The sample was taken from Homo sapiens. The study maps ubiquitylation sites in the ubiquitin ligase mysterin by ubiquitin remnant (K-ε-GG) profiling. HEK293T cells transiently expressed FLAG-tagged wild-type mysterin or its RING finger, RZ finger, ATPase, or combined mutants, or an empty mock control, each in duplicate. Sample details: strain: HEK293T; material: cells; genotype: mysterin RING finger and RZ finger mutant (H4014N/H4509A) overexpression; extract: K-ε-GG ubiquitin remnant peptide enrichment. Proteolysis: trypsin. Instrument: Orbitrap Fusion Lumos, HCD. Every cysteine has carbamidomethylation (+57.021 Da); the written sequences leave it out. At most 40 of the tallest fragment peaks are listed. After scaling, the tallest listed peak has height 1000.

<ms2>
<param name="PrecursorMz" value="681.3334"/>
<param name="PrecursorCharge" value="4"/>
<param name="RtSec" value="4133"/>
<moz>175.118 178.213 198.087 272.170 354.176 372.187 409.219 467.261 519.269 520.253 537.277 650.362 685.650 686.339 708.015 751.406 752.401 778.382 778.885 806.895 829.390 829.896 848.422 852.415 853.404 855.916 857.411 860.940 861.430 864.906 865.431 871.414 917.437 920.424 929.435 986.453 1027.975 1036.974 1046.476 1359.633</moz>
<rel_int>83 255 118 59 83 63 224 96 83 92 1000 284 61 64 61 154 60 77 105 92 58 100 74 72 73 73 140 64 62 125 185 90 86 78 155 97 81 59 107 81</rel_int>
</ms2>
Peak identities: 175.118 (y1 +R), 409.219 (y3 +SF), 537.277 (y4 +Q), 650.362 (y5 +L), 751.406 (y6 +T), 860.940 (y14++), 372.187 (b2 +EK[+114.0429]), 871.414 (b6), 829.390 (b12++), 864.906 (b13++ +A), 929.435 (b14++ +E), 986.453 (b15++ +N), 1036.974 (b16++ +T), 519.269 (y4-H2O), 520.253 (y4-NH3), 848.422 (y7-NH3), 852.415 (y14-NH3++), 917.437 (y15-H2O++), 1046.476 (y17-H2O++), 354.176 (b2-H2O), 467.261 (b3-H2O), 853.404 (b6-H2O), 855.916 (b13-H2O++), 920.424 (b14-H2O++), 1027.975 (b16-H2O++), 829.896 (b12++ isotope)
Ranking:
- EK[+114.0429]LQEEMLQREEAENTLQSFR, probability 0.99
Modified residues: a diglycine remnant of ubiquitin on K2 | Molecular formula: C113H184N34O42S | Theoretical neutral mass: 2721.3028 Da | Explained intensity: 71% | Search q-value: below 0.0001 | Protein: Vimentin (VIM, P08670) | Protein positions: 187-207 | Precursor neutral mass: 2721.304 Da